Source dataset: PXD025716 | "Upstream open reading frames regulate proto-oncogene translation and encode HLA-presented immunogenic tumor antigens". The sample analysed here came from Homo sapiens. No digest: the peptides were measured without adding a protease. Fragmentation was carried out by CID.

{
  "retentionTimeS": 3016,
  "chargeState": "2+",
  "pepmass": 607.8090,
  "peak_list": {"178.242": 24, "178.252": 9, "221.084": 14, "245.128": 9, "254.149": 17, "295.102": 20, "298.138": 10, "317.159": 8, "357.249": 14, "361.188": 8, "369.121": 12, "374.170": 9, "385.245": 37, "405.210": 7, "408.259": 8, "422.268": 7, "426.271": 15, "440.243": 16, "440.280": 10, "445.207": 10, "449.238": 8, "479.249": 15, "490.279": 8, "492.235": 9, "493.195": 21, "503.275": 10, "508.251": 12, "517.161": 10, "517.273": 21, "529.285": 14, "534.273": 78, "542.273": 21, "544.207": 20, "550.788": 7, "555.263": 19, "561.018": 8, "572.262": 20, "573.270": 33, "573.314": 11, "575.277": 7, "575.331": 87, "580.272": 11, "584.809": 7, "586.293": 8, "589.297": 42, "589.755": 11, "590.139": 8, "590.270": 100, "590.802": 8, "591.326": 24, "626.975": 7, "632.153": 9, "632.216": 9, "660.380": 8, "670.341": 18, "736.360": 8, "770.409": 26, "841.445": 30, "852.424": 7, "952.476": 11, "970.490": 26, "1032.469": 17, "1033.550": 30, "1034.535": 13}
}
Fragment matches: 479.249 (y4+) | 770.409 (y6+ +YK) | 841.445 (y7+ +A) | 970.490 (y8+ +E) | 534.273 (y9++ +P) | 245.128 (b2+ +FP) | 374.170 (b3+ +E) | 445.207 (b4+ +A) | 736.360 (b6+ +YK) | 517.273 (b9++ +PTV) | 952.476 (y8-H2O+) | 298.138 (internal PEA) | 426.271 (internal KPTV) | 589.297 (internal PEAYK)
Hits:
#1 FPEAYKPTVY (confidence 99%)
Precursor mass error: +1.3 ppm; Matched intensity: 27%; From protein: Rho-related GTP-binding protein RhoH (RHOH, Q15669); Location: 29-38; Organism: Homo sapiens